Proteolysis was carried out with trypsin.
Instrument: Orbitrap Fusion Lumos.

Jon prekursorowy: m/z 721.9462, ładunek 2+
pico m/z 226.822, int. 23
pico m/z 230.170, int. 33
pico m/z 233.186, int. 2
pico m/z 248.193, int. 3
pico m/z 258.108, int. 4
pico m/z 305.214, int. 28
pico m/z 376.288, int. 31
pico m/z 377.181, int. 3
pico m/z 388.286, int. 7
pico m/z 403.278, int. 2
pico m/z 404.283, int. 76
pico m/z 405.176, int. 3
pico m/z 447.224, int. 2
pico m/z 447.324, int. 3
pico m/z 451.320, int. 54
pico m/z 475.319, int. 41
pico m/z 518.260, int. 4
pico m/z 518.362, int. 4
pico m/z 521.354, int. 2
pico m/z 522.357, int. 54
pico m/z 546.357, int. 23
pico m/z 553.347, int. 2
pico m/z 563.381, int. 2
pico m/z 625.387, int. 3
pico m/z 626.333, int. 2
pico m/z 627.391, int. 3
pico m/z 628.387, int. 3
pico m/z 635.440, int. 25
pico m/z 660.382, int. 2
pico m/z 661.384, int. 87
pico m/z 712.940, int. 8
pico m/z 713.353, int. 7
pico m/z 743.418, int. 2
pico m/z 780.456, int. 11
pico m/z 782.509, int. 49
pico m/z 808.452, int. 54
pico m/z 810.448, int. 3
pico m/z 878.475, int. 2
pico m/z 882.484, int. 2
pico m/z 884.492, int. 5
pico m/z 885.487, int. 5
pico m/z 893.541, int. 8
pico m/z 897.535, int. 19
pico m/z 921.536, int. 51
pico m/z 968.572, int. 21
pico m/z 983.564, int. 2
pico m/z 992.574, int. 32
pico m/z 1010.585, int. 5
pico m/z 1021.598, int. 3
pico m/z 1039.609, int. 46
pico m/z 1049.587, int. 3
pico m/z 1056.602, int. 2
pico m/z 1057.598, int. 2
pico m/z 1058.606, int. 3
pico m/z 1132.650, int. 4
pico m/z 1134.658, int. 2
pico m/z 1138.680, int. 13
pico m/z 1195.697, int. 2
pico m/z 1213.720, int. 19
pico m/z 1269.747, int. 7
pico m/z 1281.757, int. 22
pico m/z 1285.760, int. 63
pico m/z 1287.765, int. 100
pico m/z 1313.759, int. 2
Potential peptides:
* (+304.21)-VAADFLAK(+304.21): 0.99
Molecular formula: C55[13C]14H113N11[15N]4O17
Theoretical neutral mass: 1441.8790 Da
Precursor error: -0.8 ppm
Share of listed intensity explained: 66%
Marked peaks: b4 at 661.384 | b1 at 404.283 | y2 at 522.357 | y1 at 451.320 | b5 at 808.452 | b6 at 921.536 | y4 at 782.509 | y7 at 1039.609 | b2 at 475.319 | b7 at 992.574 | a1 at 376.288 | intact tag at 305.214 | y3 at 635.440 | b3 at 546.357 | y6 at 968.572 | y5 at 897.535 | a5 at 780.456 | precursor-H2O++ at 712.940 | a6 at 893.541 | a3 at 518.362 | internal-AAD at 258.108 | internal-AADF at 405.176 | y7-H2O at 1021.598 | a2 at 447.324 | internal-ADFL at 447.224